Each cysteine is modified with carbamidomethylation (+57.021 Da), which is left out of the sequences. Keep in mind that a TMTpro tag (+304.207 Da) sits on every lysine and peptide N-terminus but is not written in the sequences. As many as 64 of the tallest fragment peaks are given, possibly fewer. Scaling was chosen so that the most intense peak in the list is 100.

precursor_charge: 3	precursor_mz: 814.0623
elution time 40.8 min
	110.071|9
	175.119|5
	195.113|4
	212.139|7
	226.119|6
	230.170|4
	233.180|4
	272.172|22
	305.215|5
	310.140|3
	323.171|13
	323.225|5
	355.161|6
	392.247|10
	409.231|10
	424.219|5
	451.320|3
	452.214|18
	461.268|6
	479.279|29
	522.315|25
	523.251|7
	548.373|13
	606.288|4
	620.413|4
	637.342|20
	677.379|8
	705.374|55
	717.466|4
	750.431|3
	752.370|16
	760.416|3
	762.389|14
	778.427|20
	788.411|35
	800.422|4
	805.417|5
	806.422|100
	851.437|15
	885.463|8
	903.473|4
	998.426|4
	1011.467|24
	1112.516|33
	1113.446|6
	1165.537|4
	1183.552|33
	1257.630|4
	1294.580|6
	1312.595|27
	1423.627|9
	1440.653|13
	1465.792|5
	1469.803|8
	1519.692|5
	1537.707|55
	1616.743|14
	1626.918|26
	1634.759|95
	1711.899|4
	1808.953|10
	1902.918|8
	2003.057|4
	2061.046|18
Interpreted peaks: {"Imm-H": 110.071, "y1": 175.119, "internal PP": 195.113, "internal PQ": 226.119, "y2": 272.172, "cleaved tag": 305.215, "internal PPQ": 323.171, "internal PQE": 355.161, "b1": 392.247, "y3": 409.231, "internal TPPQ": 424.219, "internal PPQE": 452.214, "b2-H2O": 461.268, "b2": 479.279, "y4": 522.315, "internal PPQEA": 523.251, "y5": 637.342, "a4": 677.379, "b4": 705.374, "y6": 752.370, "a5": 778.427, "b5-H2O": 788.411, "b5": 806.422, "y7": 851.437, "b6-H2O": 885.463, "b6": 903.473, "y8": 1011.467, "y9": 1112.516, "y10-H2O": 1165.537, "y10": 1183.552, "b9": 1257.630, "y11-H2O": 1294.580, "y11": 1312.595, "y12-NH3": 1423.627, "y12": 1440.653, "y13-H2O": 1519.692, "y13": 1537.707, "y14-H2O": 1616.743, "y14": 1634.759}
Interpretation: SSPETPPQEATCVDDIHPR
ID confidence: almost certain
Calculated mass: 2439.1661 Da; Error: -0.4 ppm; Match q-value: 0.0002; Neutral mass: 2439.165 Da; Residues the ladder does not order: P3-E4

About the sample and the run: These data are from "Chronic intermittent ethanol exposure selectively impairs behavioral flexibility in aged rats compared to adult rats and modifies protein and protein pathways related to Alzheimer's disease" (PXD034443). Species sampled: Rattus norvegicus. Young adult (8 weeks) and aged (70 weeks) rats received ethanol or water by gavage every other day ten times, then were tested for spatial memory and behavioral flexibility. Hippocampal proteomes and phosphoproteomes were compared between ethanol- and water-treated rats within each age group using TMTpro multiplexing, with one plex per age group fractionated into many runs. Sample details: material: hippocampus; time: aged (70 weeks old at start); tmt mix: ethanol gavage and water gavage rats; fraction: 4. Enzyme: trypsin. Instrument used: Q Exactive HF.